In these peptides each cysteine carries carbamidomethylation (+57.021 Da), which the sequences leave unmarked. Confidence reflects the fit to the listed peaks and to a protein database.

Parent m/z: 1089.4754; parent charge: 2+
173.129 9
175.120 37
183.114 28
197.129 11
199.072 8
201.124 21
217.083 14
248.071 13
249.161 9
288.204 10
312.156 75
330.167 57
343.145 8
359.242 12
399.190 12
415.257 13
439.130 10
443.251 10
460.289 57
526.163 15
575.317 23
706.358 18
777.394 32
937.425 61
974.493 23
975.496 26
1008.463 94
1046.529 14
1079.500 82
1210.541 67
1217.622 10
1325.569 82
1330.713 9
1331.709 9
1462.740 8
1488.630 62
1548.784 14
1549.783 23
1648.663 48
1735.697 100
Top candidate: LSEISCYDMAACAMDTAIR, 99%
Monoisotopic mass: 2176.9261 Da
Error: +4.6 ppm
Intensity explained: 86%
Cleavages seen: 17 of 18
Measured neutral mass: 2176.936 Da
What each peak is:
* 1735.697 = y15
* 1008.463 = y9
* 1325.569 = y12
* 1079.500 = y10
* 312.156 = b3-H2O
* 1210.541 = y11
* 1488.630 = y13
* 937.425 = y8
* 460.289 = y4
* 330.167 = b3
* 1648.663 = y14
* 175.120 = y1
* 777.394 = y7
* 183.114 = b2-H2O
* 575.317 = y5
* 201.124 = b2
* 706.358 = y6
* 526.163 = int(SCYD)
* 217.083 = int(SE)
* 248.071 = int(SC)
* 415.257 = a4
* 359.242 = y3
* 443.251 = b4
* 288.204 = y2
* 439.130 = int(CYD)
* 173.129 = a2
* 199.072 = int(SE-H2O)

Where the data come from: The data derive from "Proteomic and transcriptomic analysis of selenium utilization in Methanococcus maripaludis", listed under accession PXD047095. Source organism: Methanococcus maripaludis. Experimental condition: strain: JJ (DSM 2067); genome: CP026606; material: cells; medium: McSe medium. The peptides come from proteins digested with trypsin. For these measurements the instrument was Q Exactive and fragmentation was done by HCD.